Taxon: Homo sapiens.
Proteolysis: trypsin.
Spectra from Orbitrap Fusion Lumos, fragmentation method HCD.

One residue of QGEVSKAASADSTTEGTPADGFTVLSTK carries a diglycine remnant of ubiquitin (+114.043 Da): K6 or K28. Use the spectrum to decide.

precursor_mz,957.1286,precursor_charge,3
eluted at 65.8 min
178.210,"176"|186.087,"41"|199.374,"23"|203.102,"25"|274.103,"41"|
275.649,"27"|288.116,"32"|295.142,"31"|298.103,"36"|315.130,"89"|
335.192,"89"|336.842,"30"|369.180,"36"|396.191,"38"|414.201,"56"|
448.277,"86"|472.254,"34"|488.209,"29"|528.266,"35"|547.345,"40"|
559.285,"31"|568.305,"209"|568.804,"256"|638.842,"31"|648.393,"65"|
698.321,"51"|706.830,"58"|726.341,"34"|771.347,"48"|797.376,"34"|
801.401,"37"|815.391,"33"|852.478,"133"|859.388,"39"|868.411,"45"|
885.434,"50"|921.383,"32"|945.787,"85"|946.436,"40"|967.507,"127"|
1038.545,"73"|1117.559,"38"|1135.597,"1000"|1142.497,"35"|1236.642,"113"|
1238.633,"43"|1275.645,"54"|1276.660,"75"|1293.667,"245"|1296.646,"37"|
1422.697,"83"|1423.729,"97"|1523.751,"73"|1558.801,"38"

The answer is K6, corresponding to QGEVSK(+114.04)AASADSTTEGTPADGFTVLSTK. A fit to y11++ at 568.305, y11 at 1135.597 and y13 at 1293.667 is obtained with K6 and not with K28.

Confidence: very strong, 99%
Matched peaks: 186.087 = b2; 203.102 = int TT; 274.103 = int SAD; 288.116 = int TEG; 298.103 = b3-NH3; 315.130 = b3; 335.192 = y3; 396.191 = b4-H2O; 414.201 = b4; 448.277 = y4; 472.254 = int SK(+114.04)AA; 547.345 = y5; 568.305 = y11++; 568.804 = y11++ 13C; 648.393 = y6; 726.341 = b6-NH3; 797.376 = b7-NH3; 852.478 = y8; 859.388 = b17-NH3++; 868.411 = b8-NH3; 885.434 = b8; 967.507 = y9; 1038.545 = y10; 1135.597 = y11; 1236.642 = y12; 1275.645 = y13-H2O; 1293.667 = y13; 1422.697 = y14; 1523.751 = y15